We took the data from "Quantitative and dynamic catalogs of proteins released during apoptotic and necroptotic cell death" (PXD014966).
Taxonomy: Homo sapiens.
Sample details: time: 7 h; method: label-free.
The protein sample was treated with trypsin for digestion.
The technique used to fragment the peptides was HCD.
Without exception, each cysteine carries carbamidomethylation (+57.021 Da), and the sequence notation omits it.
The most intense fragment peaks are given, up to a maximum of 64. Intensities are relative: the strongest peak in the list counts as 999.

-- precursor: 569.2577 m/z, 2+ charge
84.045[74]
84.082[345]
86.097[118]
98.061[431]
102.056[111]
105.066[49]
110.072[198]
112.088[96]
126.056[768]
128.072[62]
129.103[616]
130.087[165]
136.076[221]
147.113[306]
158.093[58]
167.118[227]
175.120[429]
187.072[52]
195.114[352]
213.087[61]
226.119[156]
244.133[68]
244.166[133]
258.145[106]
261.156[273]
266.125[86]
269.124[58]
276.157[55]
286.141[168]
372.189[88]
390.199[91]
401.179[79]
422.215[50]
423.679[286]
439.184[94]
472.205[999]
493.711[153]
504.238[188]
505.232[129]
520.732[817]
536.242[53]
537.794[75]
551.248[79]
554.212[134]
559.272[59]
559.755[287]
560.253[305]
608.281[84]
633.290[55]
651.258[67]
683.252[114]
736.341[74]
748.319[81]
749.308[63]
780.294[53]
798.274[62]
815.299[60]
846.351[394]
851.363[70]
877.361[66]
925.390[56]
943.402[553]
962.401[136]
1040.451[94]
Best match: PPPPEDDENK, 99%
Modifications: none | Formula: C48H72N12O20 | Theoretical neutral mass: 1136.4986 Da | Share of listed intensity explained: 58% | Cleavages seen: 7 of 9 | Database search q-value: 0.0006 | Organism: Homo sapiens | Precursor neutral mass: 1136.501 Da | Cleavage: one end was not made by the enzyme | Residues the ladder does not order: P4-D6
Labelled peaks:
y1: 147.113
y2: 261.156
y3: 390.199
y4: 505.232
y7: 846.351
y7++: 423.679
y8: 943.402
y8++: 472.205
y9: 1040.451
y9++: 520.732
b2: 195.114
b6: 633.290
b7: 748.319
b8: 877.361
y1-H2O: 129.103
y1-NH3: 130.087
y2-NH3: 244.133
y3-H2O: 372.189
y8-H2O: 925.390
a2: 167.118
prec-H2O++: 560.253
internal PPED: 439.184
internal PPEDD: 554.212
internal PPEDDE: 683.252
E-H2O immonium: 84.045
K-NH3 immonium: 84.082
E immonium: 102.056